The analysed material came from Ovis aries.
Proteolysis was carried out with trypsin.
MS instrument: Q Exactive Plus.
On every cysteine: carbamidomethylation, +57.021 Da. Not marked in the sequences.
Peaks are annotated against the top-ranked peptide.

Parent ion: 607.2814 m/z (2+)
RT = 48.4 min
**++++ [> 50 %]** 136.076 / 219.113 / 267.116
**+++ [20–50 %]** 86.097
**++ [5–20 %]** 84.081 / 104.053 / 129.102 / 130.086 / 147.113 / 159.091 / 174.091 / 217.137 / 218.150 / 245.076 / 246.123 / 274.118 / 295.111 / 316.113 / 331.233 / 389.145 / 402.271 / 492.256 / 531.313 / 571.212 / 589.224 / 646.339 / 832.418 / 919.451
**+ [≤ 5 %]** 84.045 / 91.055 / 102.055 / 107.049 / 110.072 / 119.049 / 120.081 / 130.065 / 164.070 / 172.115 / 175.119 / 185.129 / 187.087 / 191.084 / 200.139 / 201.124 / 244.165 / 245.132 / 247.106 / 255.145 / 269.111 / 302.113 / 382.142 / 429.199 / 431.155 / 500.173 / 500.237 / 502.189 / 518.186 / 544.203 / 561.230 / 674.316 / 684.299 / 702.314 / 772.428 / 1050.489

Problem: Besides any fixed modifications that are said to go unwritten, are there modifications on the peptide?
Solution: Nope.

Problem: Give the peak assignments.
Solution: E-H2O immonium (84.045), K-NH3 immonium (84.081), L/I immonium (86.097), E immonium (102.055), M immonium (104.053), y1-H2O+ (129.102), y1-NH3+ (130.086), Y immonium (136.076), y1+ (147.113), W immonium (159.091), int AL (185.129), y2-H2O+ (200.139), y2-NH3+ (201.124), y2+ (218.150), int DE (245.076), int SW-CO (246.123), a2+ (267.116), int SW (274.118), b2+ (295.111), int WD (302.113), int DEA (316.113), y3+ (331.233), b3+ (382.142), int SWD (389.145), y4+ (402.271), int DEAL (429.199), int WDE (431.155), int WDEA (502.189), int SWDE (518.186), y5+ (531.313), y6+ (646.339), y7+ (832.418), y8+ (919.451), y9+ (1050.489)

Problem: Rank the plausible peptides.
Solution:
  YMSWDEALAK, almost certain, 99%

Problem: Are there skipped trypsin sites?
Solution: Count: 0.

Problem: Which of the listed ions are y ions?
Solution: y1, y2, y3, y4, y5, y6, y7, y8 and y9.

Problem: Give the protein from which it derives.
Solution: GLIPR1 like 1 (GLIPR1L1, A0AC11AZA1), residues 101 to 110; number of other genes with the same peptide: 1.

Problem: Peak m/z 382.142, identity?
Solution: m/z 382.142 is b3+: the first 3 residues (YMS), charge 1+.